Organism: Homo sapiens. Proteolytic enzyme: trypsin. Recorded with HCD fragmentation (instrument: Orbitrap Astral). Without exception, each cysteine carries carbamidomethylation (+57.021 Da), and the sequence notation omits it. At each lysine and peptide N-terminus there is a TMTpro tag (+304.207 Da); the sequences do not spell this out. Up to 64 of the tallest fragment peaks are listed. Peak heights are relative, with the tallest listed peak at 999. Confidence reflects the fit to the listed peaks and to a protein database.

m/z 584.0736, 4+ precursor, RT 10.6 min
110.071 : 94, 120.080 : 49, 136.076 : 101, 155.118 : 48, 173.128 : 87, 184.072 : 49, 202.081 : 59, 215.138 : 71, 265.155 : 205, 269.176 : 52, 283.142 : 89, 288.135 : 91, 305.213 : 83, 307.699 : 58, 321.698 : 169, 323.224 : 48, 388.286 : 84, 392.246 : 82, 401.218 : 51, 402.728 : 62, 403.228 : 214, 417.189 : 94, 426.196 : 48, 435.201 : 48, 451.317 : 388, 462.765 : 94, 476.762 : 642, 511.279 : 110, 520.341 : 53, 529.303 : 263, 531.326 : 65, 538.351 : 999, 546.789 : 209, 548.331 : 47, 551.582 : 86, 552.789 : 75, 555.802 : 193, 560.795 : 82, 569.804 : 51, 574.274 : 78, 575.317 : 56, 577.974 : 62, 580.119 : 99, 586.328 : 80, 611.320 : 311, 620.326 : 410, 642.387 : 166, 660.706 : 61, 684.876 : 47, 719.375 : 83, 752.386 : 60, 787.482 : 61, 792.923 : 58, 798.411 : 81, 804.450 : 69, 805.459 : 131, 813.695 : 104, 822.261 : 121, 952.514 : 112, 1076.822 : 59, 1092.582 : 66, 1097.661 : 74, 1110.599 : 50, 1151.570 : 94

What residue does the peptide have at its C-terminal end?
That is lysine (K).

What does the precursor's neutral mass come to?
That works out to 2332.265 Da: (m/z − 1.00728) × 4.

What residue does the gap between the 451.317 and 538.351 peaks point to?
The match is serine (S): gap 87.034, residue mass 87.032.

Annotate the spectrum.
451.317 y1 | 538.351 y2 | 392.246 b1 | 529.303 b2 | 265.155 b2²⁺ | 642.387 b3 | 321.698 b3²⁺ | 805.459 b4 | 403.228 b4²⁺ | 952.514 b5 | 476.762 b5²⁺ | 569.804 b6²⁺ | 620.326 b7²⁺ | 798.411 b11²⁺ | 520.341 y2-H2O | 560.795 b6-H2O²⁺ | 611.320 b7-H2O²⁺ | 184.072 int. GGS-H2O | 202.081 int. GGS | 215.138 int. TL | 288.135 int. WT | 401.218 int. WTL | 417.189 int. FWT-H2O | 435.201 int. FWT | 110.071 imm(H) | 120.080 imm(F) | 136.076 imm(Y) | 305.213 whole tag

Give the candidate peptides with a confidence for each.
SHIYFWTLEGGSLSK
Match probability: 99%
Other contenders: none

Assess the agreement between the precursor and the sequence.
The calculated m/z equals 584.0751; accordingly, the error equals -2.6 ppm.

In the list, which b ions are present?
b1, b2, b3, b4, b5, b6, b7 and b11.

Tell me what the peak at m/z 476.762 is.
m/z 476.762 is identified as b5²⁺, representing the first 5 residues (SHIYF), charge 2+.

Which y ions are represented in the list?
y1 and y2.